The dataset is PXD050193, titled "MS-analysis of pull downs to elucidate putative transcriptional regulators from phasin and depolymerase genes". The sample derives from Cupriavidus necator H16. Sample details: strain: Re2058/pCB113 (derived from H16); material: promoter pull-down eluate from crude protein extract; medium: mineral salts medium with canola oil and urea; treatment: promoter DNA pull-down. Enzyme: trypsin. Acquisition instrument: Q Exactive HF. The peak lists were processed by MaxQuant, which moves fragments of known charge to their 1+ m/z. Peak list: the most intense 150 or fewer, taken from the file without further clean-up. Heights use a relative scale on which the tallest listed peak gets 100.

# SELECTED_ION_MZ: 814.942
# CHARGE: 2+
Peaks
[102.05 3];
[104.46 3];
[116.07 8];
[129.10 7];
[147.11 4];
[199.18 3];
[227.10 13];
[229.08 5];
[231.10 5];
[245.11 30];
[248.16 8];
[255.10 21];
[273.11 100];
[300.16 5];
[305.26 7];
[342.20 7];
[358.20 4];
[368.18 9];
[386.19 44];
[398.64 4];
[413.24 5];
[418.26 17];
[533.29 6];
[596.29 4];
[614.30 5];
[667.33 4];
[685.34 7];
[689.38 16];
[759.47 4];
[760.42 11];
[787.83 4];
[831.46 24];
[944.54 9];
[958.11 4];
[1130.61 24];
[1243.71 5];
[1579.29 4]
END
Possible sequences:
1. (ac)-TELIDAIAAGVDGLTK, 80%
2. none of these, 20%
Peak identities: 102.05 is immonium E, 116.07 is a1, 129.10 is y1-H2O, 147.11 is y1, 245.11 is a2, 248.16 is y2, 255.10 is b2-H2O, 273.11 is b2, 300.16 is int IDA, 342.20 is int LID, 358.20 is a3, 368.18 is b3-H2O, 386.19 is b3, 413.24 is int LIDA, 418.26 is y4, 533.29 is y5, 596.29 is b5-H2O, 614.30 is b5, 667.33 is b6-H2O, 685.34 is b6, 689.38 is y7, 760.42 is y8, 831.46 is y9, 944.54 is y10, 1130.61 is y12